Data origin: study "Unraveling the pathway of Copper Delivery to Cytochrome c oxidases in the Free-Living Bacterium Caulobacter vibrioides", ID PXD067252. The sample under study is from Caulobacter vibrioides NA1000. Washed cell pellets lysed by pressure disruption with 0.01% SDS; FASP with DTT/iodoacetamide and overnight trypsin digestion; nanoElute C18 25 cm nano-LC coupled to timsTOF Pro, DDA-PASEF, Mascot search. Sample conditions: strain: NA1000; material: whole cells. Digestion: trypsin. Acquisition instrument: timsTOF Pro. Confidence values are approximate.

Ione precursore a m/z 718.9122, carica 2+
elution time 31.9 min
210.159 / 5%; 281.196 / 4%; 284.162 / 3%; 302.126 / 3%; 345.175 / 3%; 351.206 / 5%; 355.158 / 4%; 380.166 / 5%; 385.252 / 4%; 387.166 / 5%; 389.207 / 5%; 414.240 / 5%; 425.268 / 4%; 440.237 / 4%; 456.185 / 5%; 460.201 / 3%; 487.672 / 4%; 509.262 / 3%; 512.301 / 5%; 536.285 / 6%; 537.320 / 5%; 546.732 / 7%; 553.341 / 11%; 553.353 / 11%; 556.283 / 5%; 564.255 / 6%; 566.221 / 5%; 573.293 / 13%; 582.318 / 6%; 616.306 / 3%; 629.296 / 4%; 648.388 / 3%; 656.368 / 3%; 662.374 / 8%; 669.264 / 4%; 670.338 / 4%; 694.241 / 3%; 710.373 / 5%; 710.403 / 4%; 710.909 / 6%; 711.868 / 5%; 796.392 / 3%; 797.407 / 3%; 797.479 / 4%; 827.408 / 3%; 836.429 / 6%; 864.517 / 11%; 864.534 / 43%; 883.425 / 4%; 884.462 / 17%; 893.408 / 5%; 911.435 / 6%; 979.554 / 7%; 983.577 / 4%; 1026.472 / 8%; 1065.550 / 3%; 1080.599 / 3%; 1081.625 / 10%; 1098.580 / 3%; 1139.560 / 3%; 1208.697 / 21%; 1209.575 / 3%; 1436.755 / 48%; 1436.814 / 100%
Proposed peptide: LDKTDPTLPAPLR, probability 0.99
Mods: none
Molecular formula: C64H109N17O20
Precursor error: +4.4 ppm
Source protein: Anti-sigma factor, ChrR-family (chrR, A0A0H3C6C8)
Taxon: Caulobacter vibrioides
Measured neutral mass: 1435.810 Da
Residues whose order the peaks leave open: T7-L8, P9-A10, P11-R13
Assigned peaks: 1436.814 = prec | 864.534 = y8 | 1208.697 = y11 | 884.462 = b8 | 573.293 = b5 | 553.341 = y5 | 662.374 = y12²⁺ | 979.554 = y9 | 670.338 = b6 | 710.403 = prec-NH3²⁺ | 385.252 = y3 | 460.201 = internal-DKTD | 345.175 = internal-DKT | 1080.599 = y10